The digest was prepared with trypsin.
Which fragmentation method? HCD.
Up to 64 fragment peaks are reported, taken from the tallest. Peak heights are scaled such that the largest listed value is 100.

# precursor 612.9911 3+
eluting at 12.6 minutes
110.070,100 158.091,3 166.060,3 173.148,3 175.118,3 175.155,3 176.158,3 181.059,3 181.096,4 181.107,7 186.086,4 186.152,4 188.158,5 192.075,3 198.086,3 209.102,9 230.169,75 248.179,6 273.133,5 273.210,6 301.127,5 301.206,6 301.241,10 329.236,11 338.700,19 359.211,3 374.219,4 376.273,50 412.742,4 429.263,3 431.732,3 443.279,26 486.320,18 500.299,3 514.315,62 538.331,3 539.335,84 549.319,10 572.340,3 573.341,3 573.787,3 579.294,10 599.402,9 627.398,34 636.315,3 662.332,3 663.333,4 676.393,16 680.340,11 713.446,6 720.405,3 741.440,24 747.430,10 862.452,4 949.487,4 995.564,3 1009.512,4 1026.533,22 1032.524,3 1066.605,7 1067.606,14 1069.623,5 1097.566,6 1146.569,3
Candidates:
1. [TMT6plex]-VNALNM[Oxidation]SDAHYK[TMT6plex] (0.50)
2. [TMT6plex]-VNAINM[Oxidation]SDAHYK[TMT6plex] (0.50)
Precursor neutral mass: 1835.951 Da
Peaks accounted for, taking the likeliest candidate: 110.07 H immonium, 539.34 y_2, 230.17 tag ion, 514.32 b_3, 376.27 y_1, 627.40 b_4, 443.28 b_2, 741.44 b_5, 1026.53 b_8-CH4SO, 338.70 y_3^2, 486.32 a_3, 676.39 y_3, 329.24 b_1, 747.43 y_4, 301.24 a_1, 209.10 internal AH, 599.40 a_4, 181.11 internal AH-CO, 713.45 a_5, 1097.57 b_9-CH4SO, 273.13 internal HY-CO, 301.13 internal HY, 949.49 y_6, 186.09 internal NA, 374.22 y_4^2, 862.45 y_5, 1146.57 y_8-CH4SO, 662.33 y_9^2, 1032.52 y_7-CH4SO, 158.09 internal NA-CO, 431.73 y_5^2